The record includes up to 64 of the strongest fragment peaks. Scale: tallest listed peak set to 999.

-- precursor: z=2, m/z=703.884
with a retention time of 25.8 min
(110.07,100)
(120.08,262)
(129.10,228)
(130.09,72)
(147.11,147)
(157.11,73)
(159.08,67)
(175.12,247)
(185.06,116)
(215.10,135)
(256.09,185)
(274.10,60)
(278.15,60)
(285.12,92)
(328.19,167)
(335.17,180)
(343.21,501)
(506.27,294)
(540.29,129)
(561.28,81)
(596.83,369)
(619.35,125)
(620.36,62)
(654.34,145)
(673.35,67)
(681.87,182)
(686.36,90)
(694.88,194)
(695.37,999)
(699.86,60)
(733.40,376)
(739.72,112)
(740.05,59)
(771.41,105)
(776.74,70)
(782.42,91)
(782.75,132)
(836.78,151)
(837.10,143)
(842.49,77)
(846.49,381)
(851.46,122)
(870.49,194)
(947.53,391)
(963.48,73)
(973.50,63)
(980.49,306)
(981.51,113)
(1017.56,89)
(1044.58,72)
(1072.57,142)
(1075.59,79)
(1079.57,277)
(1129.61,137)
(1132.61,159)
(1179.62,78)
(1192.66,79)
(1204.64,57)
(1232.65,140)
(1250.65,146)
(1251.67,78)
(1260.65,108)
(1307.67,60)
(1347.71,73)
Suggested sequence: VDIVENRFVGMK (0.90)
Mods: none; Elemental formula: C62H103N17O18S; Calculated mass: 1405.7388 Da; Matched intensity: 46%; Backbone bonds with an ion: 9 of 11; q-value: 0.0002; From protein: Argininosuccinate synthase (argG, B2UP27); Protein positions: 283-294; Observed mass: 1405.753 Da
Ion assignments: precursor-NH3 2+ at 695.37, y10 2+ at 596.83, y8 at 980.49, y9 at 1079.57, immonium F at 120.08, y1-H2O at 129.10, precursor-H2O 2+ at 694.88, y3 at 335.17, b3 at 328.19, y1 at 147.11, y11 2+ at 654.34, b9 at 1072.57, a11 at 1232.65, b10 at 1129.61, b2 at 215.10, y9 2+ at 540.29, y7 at 851.46, b11 at 1260.65, y10 at 1192.66, y8-NH3 at 963.48, y1-NH3 at 130.09, a9 at 1044.58, b8 at 973.50, y11 at 1307.67, y2 at 278.15

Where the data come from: Sampled organism(s): Akkermansia muciniphila ATCC BAA-835. Experimental condition: strain: MucT (ATCC BAA-835); material: cells; medium: basal medium; treatment: vehicle control; time: 12 h. enzyme=trypsin. Mass spectrometer Orbitrap Exploris 480, fragmentation HCD.